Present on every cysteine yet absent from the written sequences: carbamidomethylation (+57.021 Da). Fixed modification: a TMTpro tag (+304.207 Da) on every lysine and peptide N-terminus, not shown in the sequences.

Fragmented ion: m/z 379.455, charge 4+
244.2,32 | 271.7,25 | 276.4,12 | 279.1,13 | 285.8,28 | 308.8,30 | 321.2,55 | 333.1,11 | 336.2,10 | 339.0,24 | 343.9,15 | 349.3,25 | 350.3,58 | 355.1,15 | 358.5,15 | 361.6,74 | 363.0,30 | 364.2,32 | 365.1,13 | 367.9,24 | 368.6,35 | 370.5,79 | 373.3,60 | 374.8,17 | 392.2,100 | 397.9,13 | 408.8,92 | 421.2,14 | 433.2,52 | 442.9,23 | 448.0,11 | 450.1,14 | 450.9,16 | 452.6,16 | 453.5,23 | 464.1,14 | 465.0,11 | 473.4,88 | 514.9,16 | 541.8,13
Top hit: QHEAEEGVRR
Conf.: very high
Modifications: only the fixed ones; Formula: C56[13C]7H104N20[15N]2O21; Intensity explained: 35%; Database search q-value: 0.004; From protein: Plectin (PLEC, Q15149); Order not fixed by the main ion series: G7-R10
Matched peaks:
408.8  y7^2
473.4  y8^2
373.3  y6^2
350.3  b3^2
433.2  b1
308.8  y5^2
285.8  b2^2
514.9  b6^2
541.8  y9^2

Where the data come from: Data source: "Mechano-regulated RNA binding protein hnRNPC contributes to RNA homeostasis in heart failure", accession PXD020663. The sample comes from Homo sapiens. Digestion protease: trypsin. Instrument used: Orbitrap Fusion Lumos. Fragmentation used: CID. Fragments were measured at unit resolution, so match them within 0.5 m/z.